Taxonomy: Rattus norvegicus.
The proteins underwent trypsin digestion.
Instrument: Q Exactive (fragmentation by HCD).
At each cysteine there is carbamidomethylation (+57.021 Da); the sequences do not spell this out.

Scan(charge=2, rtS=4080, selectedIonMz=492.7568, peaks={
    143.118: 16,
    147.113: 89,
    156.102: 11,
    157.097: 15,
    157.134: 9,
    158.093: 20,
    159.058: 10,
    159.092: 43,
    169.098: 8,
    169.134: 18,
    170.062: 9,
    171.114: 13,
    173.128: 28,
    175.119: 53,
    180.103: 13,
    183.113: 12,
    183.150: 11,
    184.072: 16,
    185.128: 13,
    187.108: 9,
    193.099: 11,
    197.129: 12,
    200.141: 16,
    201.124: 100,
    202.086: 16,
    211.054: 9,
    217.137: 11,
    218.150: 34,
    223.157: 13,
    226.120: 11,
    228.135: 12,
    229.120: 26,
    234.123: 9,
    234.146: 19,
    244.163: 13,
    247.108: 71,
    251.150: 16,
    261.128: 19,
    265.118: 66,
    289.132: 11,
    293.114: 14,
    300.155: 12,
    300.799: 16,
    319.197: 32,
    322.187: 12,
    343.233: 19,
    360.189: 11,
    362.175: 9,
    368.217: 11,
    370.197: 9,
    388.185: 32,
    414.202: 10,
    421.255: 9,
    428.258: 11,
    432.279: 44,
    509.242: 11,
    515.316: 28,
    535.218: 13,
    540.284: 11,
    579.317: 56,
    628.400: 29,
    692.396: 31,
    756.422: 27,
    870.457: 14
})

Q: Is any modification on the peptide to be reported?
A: Yes, record oxidation on M4.

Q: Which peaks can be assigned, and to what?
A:
y1 147.113
y2 218.150
y3 319.197
y4 432.279
y5 579.317
y6 692.396
b2 293.114
y2-H2O 200.141
y2-NH3 201.124
y5-CH4SO 515.316
y6-CH4SO 628.400
b3-H2O 388.185
b4-H2O 535.218
a2 265.118
internal-M[Oxidation]IT 362.175

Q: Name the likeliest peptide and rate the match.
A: EYLM[Oxidation]ITAK
Conf.: 99%
Alternative assignments: none close

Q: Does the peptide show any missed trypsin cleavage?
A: No.

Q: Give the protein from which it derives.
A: Hydroxylysine kinase (Hykk, A6J4N2), residues 335 to 342 (other genes whose proteins hold it: 1).